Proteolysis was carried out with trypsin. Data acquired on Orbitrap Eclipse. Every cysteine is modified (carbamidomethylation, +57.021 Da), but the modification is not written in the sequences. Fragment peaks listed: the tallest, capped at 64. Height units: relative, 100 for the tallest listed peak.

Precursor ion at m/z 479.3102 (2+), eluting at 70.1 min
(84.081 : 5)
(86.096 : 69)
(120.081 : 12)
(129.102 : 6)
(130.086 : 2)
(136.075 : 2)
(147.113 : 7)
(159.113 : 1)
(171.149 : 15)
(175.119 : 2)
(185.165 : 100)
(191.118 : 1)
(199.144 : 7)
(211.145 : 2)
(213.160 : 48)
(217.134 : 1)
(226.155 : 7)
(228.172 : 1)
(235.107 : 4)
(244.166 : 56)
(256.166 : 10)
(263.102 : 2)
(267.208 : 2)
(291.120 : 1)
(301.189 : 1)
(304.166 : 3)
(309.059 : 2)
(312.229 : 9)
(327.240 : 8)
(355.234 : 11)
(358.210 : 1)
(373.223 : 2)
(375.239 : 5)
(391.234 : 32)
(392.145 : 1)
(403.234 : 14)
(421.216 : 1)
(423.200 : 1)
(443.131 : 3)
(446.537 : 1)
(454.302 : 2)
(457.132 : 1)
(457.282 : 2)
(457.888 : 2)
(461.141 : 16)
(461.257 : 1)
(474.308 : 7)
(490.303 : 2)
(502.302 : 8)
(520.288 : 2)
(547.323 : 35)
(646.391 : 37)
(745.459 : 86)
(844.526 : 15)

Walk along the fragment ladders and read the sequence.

The neutral mass is 956.606 Da for the 2+ precursor at m/z 479.3102.

y ladder (C-terminus first), start = water + proton (19.018):
y1 147.113: +128.095 = K
y2 244.166: +97.053 = P
y3 391.234: +147.068 = F
y4 490.303: +99.069 = V
y5 547.323: +57.020 = G
y6 646.391: +99.068 = V
y7 745.459: +99.068 = V
y8 844.526: +99.067 = V
Last y -> MH+ (whole peptide): 113.09 = L/I

b-ion ladder, read starting at the N-terminus, from a single proton (1.007):
b2 213.160: +212.153 = a gap (could be L/I + V, in either order)
b3 312.229: +99.069 = V

The peptide comes out as IVVVGVFPK, calculated mass 956.606 Da. The ladders do not distinguish L from I.

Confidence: secure
Fragment matches: 84.081 is K-NH3 immonium, 86.096 is L/I immonium, 120.081 is F immonium, 129.102 is y1-H2O, 130.086 is y1-NH3, 147.113 is y1, 171.149 is internal VV-CO, 185.165 is a2, 199.144 is internal VV, 213.160 is b2, 226.155 is y2-H2O, 244.166 is y2, 256.166 is internal VVG, 304.166 is internal GVF, 312.229 is b3, 355.234 is internal VVVG, 373.223 is y3-H2O, 391.234 is y3, 403.234 is internal VGVF, 490.303 is y4, 547.323 is y5, 646.391 is y6, 745.459 is y7, 844.526 is y8